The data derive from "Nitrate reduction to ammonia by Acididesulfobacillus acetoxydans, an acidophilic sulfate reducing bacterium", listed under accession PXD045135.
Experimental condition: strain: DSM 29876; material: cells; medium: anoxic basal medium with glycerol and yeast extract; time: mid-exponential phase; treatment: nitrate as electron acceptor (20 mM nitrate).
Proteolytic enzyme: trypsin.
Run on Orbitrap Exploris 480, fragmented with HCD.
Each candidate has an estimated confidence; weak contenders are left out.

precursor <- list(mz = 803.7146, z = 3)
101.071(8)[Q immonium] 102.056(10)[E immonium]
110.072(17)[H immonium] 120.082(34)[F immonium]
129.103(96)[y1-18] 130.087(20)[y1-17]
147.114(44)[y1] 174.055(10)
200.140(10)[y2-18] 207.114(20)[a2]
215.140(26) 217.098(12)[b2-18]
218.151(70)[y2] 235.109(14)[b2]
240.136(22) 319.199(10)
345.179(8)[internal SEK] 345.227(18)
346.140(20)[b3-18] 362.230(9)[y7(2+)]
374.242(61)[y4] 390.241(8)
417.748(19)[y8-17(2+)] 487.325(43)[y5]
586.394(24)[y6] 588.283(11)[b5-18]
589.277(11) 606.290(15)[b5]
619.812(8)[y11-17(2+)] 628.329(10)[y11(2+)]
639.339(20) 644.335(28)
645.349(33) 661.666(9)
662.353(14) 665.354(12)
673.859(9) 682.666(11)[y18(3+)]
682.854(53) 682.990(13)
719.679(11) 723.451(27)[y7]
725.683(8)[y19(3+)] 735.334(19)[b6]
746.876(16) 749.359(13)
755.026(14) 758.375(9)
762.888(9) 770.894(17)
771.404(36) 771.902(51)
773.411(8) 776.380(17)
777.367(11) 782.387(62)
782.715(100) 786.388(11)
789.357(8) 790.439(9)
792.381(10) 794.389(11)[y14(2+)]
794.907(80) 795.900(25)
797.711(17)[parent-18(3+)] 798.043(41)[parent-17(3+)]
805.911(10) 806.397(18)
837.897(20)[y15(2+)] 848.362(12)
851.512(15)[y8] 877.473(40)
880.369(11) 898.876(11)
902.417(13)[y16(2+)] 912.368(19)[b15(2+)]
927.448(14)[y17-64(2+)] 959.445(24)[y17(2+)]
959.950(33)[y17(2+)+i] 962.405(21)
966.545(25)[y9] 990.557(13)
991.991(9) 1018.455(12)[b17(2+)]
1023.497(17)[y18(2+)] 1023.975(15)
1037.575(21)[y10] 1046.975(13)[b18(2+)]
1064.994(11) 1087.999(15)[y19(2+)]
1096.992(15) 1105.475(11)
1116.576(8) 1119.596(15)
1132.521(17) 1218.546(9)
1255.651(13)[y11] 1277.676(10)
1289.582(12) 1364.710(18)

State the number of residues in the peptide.
It has 21 residues.

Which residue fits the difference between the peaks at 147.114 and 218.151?
Between the peaks lies a gap of 71.037, matching alanine (A), for which the residue mass is 71.037.

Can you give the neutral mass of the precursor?
In daltons, 2408.122, from (m/z − 1.00728) × 3.

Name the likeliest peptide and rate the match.
1. FSEKNESGM[Oxidation]QW[Dioxidation]ADQHVIGVAK	0.90